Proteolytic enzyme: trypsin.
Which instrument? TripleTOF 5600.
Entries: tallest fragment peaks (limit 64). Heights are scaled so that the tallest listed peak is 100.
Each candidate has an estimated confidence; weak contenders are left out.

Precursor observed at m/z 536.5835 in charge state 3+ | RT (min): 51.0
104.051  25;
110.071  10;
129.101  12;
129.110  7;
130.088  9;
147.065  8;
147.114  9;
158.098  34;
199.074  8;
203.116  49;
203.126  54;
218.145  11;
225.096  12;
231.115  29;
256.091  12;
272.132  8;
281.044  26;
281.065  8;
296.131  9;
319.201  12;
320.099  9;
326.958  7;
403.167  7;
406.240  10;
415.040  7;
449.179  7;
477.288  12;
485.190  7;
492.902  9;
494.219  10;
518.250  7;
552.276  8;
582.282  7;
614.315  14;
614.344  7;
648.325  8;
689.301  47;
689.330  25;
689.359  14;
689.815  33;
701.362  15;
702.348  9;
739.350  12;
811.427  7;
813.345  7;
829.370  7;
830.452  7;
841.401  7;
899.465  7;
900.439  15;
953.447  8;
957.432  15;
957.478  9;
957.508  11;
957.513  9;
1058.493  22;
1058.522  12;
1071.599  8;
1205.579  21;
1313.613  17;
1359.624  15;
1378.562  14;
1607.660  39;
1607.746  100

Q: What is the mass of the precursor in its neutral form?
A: 1606.729 Da, calculated as (m/z − 1.00728) × 3.

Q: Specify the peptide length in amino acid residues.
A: Number of residues: 16.

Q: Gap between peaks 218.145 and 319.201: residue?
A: The gap amounts to 101.056; the matching residue is threonine (T) at residue mass 101.048.

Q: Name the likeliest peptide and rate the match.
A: MVGDM[Oxidation]TGAQSHASTAK
Confidence: high

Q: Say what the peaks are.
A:
m/z 104.05: imm M
m/z 110.07: imm H
m/z 129.10: y1-H2O
m/z 130.09: y1-NH3
m/z 147.11: y1
m/z 203.13: a2
m/z 218.15: y2
m/z 231.12: b2
m/z 296.13: int SHA
m/z 319.20: y3
m/z 403.17: b4
m/z 406.24: y4
m/z 492.90: y15³⁺
m/z 614.32: y6
m/z 689.30: y14²⁺
m/z 701.36: y7
m/z 811.43: y8-H2O
m/z 900.44: y9
m/z 957.48: y10
m/z 1058.52: y11
m/z 1205.58: y12
m/z 1313.61: y14-CH4SO
m/z 1359.62: y14-H2O